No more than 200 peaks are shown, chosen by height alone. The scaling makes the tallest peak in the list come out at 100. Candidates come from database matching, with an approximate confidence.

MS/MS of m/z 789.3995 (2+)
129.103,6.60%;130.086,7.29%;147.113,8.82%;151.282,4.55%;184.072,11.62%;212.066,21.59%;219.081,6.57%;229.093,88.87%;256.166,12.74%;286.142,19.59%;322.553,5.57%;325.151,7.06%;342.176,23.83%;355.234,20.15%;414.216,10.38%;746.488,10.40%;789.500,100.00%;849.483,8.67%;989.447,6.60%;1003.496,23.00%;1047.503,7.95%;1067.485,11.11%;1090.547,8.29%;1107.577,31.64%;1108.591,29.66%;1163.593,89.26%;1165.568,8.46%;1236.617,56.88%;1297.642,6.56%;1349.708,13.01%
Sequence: NNIEGSNGYQQLLK [fairly confident]
Formula: C67H108N20O24
Error: -0.1 ppm
Explained intensity: 45%
Backbone bonds with an ion: 5 of 13
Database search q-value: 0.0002
Protein match: Protein ecdysoneless (LOC113495814, A0A2H4WW85)
Protein positions: 322-335
Protein's organism: Trichoplusia ni
Peak annotations: 129.103 y1-18, 130.086 y1-17, 147.113 y1, 212.066 b2-17, 229.093 b2, 325.151 b3-17, 342.176 b3, 355.234 int. QLL, 849.483 y7, 1090.547 y10-17, 1107.577 y10, 1236.617 y11, 1349.708 y12

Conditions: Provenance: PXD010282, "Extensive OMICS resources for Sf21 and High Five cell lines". Species in the dataset: Spodoptera frugiperda and Trichoplusia ni. The sample: strain: High Five; material: cells; extract: tryptic peptides, high pH reversed-phase prefractionated; method: MaxQuant Andromeda peak list, HCD FTMS. Protein digestion was performed with trypsin. Where isotope peaks gave a fragment's charge, it was converted to its singly charged m/z.